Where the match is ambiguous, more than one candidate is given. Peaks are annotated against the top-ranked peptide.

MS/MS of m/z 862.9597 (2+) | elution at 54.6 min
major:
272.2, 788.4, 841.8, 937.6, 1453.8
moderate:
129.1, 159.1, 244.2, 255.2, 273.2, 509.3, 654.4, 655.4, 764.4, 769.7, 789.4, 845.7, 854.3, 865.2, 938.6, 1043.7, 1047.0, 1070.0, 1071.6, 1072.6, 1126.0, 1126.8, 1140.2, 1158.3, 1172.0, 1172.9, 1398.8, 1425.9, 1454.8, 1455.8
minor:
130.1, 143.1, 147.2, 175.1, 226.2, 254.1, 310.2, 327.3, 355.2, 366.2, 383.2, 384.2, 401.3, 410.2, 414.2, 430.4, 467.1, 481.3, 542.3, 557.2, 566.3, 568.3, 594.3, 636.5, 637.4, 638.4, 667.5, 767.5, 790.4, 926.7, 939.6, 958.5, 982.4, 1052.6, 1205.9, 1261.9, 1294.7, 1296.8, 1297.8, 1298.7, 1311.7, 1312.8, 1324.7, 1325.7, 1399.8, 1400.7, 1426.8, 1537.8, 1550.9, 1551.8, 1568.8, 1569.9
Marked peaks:
175.1 → y1
272.2 → y2
401.3 → y3
654.4 → y6
767.5 → y7
937.6 → y9
1052.6 → y10
1311.7 → y12
1398.8 → y13
327.3 → b3
414.2 → b4
542.3 → b5
788.4 → b7
958.5 → b9
1071.6 → b10
1324.7 → b13
1453.8 → b14
1550.9 → b15
254.1 → y2-H2O
255.2 → y2-NH3
383.2 → y3-H2O
636.5 → y6-H2O
637.4 → y6-NH3
1294.7 → y12-NH3
1537.8 → y14-NH3
310.2 → b3-NH3
143.1 → a2
1043.7 → a10
1296.8 → a13
1425.9 → a14
854.3 → precursor-H2O++
789.4 → b7 iso1
938.6 → y9 iso1
1072.6 → b10 iso1
1312.8 → y12 iso1
1325.7 → b13 iso1
1399.8 → y13 iso1
1454.8 → b14 iso1
1551.8 → b15 iso1
Rank 1: GIRSQMDGLIPGVEPR (prob. 99%)
Modifications: none
Chemical formula: C73H125N23O23S
Monoisotopic mass: 1723.9039 Da
Precursor mass error: +0.5 ppm
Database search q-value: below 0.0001
Stretches of unproven order: G1-R3, G8-L9, P11-V13

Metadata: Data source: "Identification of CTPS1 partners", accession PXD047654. Sampled organism(s): Homo sapiens. Sample details: strain: HEK293T; material: cells; extract: GFP-Trap immunoprecipitate, on-bead tryptic digest. Digest: trypsin. Measured on Orbitrap Fusion (HCD). MS2 resolution: low (0.5 m/z tolerance).